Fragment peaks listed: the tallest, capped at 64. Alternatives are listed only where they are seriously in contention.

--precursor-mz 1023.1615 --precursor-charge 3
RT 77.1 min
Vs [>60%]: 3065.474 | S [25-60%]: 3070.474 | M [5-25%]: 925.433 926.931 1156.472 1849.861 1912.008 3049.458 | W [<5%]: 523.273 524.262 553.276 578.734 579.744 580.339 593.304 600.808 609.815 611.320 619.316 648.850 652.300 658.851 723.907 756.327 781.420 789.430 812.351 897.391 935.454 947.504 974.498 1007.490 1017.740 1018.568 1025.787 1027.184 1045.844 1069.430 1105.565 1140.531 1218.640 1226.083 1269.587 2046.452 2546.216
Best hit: DRFSIGINAMLPIQQNLSN[Deamidated]GNMEANYR
Probability correct: 85%
Close rivals: other (confidence 15%)
Modified residues: deamidation on N19
Formula: C130H207N39O43S2
From protein: Transporter (SAMN05444388_102590, A0A1M5JLB0)
Location: 284-310
Precursor neutral mass: 3066.463 Da
Order not fixed by the main ion series: D1-I5, G6-I7, N8-A9, P12-Q14, Q15-L17, N19-G20, N21-M22, E23-R27
Peak annotations:
m/z 553.28: b10²⁺
m/z 578.73: y10²⁺
m/z 600.81: b11-H2O²⁺
m/z 609.82: b11²⁺
m/z 619.32: b5
m/z 652.30: y5
m/z 756.33: y13²⁺
m/z 789.43: b7
m/z 897.39: y7
m/z 925.43: y16²⁺
m/z 947.50: b17-H2O²⁺
m/z 974.50: b9
m/z 1069.43: y9
m/z 1105.57: b10
m/z 1156.47: y10
m/z 1218.64: b11
m/z 1849.86: y16
m/z 1912.01: b17

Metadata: The sample under study is from Flavobacterium johnsoniae. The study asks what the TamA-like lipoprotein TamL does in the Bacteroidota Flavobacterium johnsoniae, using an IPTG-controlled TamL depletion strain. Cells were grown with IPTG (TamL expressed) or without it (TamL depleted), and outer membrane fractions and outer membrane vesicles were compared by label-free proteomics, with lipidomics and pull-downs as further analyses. The sample: medium: CYE medium. The digestion used trypsin. MS instrument: timsTOF Pro.